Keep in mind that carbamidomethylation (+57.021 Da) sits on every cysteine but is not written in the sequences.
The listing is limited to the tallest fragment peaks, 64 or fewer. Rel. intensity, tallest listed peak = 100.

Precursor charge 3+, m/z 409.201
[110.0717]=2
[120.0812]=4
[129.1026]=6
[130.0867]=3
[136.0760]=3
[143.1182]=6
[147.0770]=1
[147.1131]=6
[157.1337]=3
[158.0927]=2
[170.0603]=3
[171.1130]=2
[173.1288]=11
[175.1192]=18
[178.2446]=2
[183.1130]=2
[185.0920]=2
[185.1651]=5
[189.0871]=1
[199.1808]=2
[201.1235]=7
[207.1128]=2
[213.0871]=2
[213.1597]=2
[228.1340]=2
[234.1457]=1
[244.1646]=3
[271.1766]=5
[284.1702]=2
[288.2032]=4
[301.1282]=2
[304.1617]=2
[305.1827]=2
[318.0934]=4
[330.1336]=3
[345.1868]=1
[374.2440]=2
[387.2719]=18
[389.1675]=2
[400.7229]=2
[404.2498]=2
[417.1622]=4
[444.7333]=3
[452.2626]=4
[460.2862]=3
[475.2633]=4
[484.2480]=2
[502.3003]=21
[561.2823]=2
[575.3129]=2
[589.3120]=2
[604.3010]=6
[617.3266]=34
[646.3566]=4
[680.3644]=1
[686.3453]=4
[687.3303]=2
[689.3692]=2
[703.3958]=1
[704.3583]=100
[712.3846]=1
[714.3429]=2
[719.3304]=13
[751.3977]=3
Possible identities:
  SSYHAAEFSVK 0.90
Formula: C55H80N14O18; Theoretical neutral mass: 1224.5775 Da; Backbone bonds with an ion: 4 of 10; Neutral mass: 1224.581 Da; Stretches of unproven order: S1-Y3, A6-V10
Fragment annotation: 110.0717 = immonium H | 120.0812 = immonium F | 129.1026 = y1-18 | 130.0867 = y1-17 | 136.0760 = immonium Y | 147.0770 = a2 | 147.1131 = y1 | 444.7333 = y8^2 | 680.3644 = y6 | 751.3977 = y7
Probably mixed in: ISDDVIR, charge 2, m/z 409.22; its peaks: 175.1192 = y1 | 201.1235 = b2 | 288.2032 = y2 | 387.2719 = y3 | 502.3003 = y4 | 617.3266 = y5 | 704.3583 = y6

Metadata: In terms of species, the sample is from Moorella thermoacetica ATCC 39073. Recorded for this sample: strain: ATCC 39073. Enzyme used for proteolysis: trypsin. Instrument and fragmentation method: Orbitrap Fusion Lumos, HCD.